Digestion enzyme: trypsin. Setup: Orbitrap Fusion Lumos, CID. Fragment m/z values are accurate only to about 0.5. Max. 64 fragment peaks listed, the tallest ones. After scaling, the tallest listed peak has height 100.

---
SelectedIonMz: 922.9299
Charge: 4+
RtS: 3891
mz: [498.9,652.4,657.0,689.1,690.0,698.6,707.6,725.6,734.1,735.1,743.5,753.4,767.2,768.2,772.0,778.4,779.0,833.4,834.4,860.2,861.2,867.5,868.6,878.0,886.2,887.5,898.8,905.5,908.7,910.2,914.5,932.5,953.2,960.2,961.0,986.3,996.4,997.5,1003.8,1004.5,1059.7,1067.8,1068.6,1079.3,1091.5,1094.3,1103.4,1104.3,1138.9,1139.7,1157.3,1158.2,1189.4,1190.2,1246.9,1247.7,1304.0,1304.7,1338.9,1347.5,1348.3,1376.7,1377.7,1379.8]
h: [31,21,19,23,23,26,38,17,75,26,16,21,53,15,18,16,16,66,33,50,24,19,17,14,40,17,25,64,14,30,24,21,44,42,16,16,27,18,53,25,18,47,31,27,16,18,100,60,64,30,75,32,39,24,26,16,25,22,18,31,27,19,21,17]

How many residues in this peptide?
Its length is 31 residues.

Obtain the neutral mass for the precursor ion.
3687.690 Da, i.e. (m/z − 1.00728) × 4.

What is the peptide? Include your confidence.
(tmtpro)-MSETNESNDTAAQSAEGERPSFLVGDEIDER (very high, 99%)

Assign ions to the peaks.
1103.4 = y20 2+, 1157.3 = b19 2+, 833.4 = y7, 1138.9 = y21 2+, 767.2 = y13 2+, 1003.8 = y18 2+, 860.2 = y15 2+, 1067.8 = y19 2+, 960.2 = y17 2+, 1189.4 = y22 2+, 834.4 = y7 isotope, 1347.5 = y25 2+, 996.4 = b6, 1246.9 = y23 2+, 1304.0 = y24 2+, 914.5 = y8-H2O, 753.4 = b4, 932.5 = y8, 652.4 = b3, 867.5 = b5, 1376.7 = y12, 997.5 = b6 isotope, 986.3 = b16 2+

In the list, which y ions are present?
y7, y8, y12, y13, y15, y17, y18, y19, y20, y21, y22, y23, y24 and y25.